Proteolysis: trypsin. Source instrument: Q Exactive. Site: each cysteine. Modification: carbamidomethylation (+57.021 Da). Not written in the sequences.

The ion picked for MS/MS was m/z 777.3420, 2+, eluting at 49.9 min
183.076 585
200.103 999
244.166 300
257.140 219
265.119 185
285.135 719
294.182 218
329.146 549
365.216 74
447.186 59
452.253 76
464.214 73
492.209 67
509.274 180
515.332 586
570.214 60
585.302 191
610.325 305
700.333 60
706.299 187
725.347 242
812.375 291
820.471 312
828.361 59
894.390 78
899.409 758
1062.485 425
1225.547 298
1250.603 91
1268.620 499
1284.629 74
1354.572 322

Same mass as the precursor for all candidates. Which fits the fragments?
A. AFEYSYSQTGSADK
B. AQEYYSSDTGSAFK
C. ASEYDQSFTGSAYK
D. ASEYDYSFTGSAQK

(B)
Series b and y, matched ions: 0 for A, 14 for B, 0 for C and 0 for D.

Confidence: confident, 99%
Ions assigned:
200.103: b2
899.409: y9
183.076: b2-NH3
329.146: b3
1062.485: y10
1354.572: y12
610.325: y6
1225.547: y11
812.375: y8
725.347: y7
294.182: y2
509.274: y5
452.253: y4
365.216: y3
464.214: a4
492.209: b4